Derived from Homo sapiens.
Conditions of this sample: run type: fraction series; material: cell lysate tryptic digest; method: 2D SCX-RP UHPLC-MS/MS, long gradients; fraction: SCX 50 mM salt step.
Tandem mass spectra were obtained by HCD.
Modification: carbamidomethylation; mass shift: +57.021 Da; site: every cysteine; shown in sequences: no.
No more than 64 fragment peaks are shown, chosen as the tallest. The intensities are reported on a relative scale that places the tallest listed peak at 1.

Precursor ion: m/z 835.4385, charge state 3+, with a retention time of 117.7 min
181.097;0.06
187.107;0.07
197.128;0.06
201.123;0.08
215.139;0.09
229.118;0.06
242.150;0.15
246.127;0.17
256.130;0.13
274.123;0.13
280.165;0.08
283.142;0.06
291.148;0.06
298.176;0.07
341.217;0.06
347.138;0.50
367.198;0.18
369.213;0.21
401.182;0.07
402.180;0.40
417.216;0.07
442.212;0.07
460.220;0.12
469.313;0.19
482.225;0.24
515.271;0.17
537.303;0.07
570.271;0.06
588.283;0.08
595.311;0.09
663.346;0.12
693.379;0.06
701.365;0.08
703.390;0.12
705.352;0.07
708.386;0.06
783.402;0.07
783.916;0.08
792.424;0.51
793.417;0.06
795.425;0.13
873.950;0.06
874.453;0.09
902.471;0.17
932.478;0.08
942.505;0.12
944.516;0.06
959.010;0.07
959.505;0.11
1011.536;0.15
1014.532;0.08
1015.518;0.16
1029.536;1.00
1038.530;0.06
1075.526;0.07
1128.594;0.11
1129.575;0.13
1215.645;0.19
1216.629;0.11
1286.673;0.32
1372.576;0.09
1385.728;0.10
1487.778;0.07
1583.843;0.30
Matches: {"SVCLQIGYPTVASVPHSIIN[Deamidated]GYK": "99%"}
Modified residues: deamidation on N20; Calculated mass: 2503.2781 Da; Backbone bonds with an ion: 18 of 22; Source protein: Large ribosomal subunit protein uL10 (RPLP0, P05388); Position in protein: 224-246; Observed mass: 2503.294 Da; Stretches of unproven order: S1-V2, P9-T10, G21-K23
Fragment annotation:
181.097;0.06 <?>
187.107;0.07 <b2>
197.128;0.06 <int VP>
201.123;0.08 <int TV>
215.139;0.09 <?>
229.118;0.06 <int IN[Deamidated]>
242.150;0.15 <int LQ>
246.127;0.17 <int CL-CO>
256.130;0.13 <?>
274.123;0.13 <int CL>
280.165;0.08 <int PTV-H2O>
283.142;0.06 <?>
291.148;0.06 <?>
298.176;0.07 <int PTV>
341.217;0.06 <?>
347.138;0.50 <b3>
367.198;0.18 <y3>
369.213;0.21 <int PTVA>
401.182;0.07 <?>
402.180;0.40 <int CLQ>
417.216;0.07 <?>
442.212;0.07 <b4-H2O>
460.220;0.12 <b4>
469.313;0.19 <?>
482.225;0.24 <y4>
515.271;0.17 <y9++>
537.303;0.07 <?>
570.271;0.06 <b5-H2O>
588.283;0.08 <b5>
595.311;0.09 <y5>
663.346;0.12 <int PHSIIN[Deamidated]>
693.379;0.06 <y13++>
701.365;0.08 <b6>
703.390;0.12 <?>
705.352;0.07 <?>
708.386;0.06 <y6>
783.402;0.07 <?>
783.916;0.08 <y15-NH3++>
792.424;0.51 <y15++>
793.417;0.06 <?>
795.425;0.13 <y7>
873.950;0.06 <y16++>
874.453;0.09 <y16++ 13C>
902.471;0.17 <y17++>
932.478;0.08 <y8>
942.505;0.12 <?>
944.516;0.06 <?>
959.010;0.07 <y18++>
959.505;0.11 <y18++ 13C>
1011.536;0.15 <y9-H2O>
1014.532;0.08 <y19-NH3++>
1015.518;0.16 <?>
1029.536;1.00 <y9>
1038.530;0.06 <?>
1075.526;0.07 <?>
1128.594;0.11 <y10>
1129.575;0.13 <?>
1215.645;0.19 <y11>
1216.629;0.11 <?>
1286.673;0.32 <y12>
1372.576;0.09 <?>
1385.728;0.10 <y13>
1487.778;0.07 <?>
1583.843;0.30 <y15>